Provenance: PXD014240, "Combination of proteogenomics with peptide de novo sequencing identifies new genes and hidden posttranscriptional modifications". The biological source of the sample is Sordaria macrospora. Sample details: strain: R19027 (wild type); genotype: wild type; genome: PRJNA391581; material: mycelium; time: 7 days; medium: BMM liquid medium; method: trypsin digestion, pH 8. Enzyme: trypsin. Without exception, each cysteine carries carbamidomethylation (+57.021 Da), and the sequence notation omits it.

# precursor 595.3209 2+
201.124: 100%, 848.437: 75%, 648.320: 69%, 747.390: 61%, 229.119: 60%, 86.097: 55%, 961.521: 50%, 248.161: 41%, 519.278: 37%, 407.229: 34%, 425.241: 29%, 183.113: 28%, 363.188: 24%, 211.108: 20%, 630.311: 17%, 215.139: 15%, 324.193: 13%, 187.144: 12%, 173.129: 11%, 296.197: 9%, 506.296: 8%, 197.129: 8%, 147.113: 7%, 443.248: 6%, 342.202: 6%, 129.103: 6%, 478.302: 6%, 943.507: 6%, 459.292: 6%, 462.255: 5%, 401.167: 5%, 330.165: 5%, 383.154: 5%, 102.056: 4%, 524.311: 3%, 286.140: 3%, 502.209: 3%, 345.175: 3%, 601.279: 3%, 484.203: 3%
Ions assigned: 147.113 y1 +K, 248.161 y2 +T, 363.188 y3 +D, 462.255 y4 +V, 519.278 y5 +G, 648.320 y6 +E, 747.390 y7 +V, 848.437 y8 +T, 961.521 y9 +L, 229.119 b2 +EV, 342.202 b3 +L, 443.248 b4 +T, 129.103 y1-H2O, 345.175 y3-H2O, 630.311 y6-H2O, 943.507 y9-H2O, 211.108 b2-H2O, 324.193 b3-H2O, 425.241 b4-H2O, 524.311 b5-H2O, 102.056 a1, 201.124 a2, 187.144 internal-LT-CO, 197.129 internal-LT-H2O, 215.139 internal-LT, 286.140 internal-VEG, 330.165 internal-TVE, 401.167 internal-EGVD, 86.097 imm. L/I
ID: EVLTVEGVDTK [0.99]
Monoisotopic mass: 1188.6238 Da
Matched intensity: 87%
Backbone bonds with an ion: 9 of 10
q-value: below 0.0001
Protein's organism: Sordaria macrospora
Observed mass: 1188.627 Da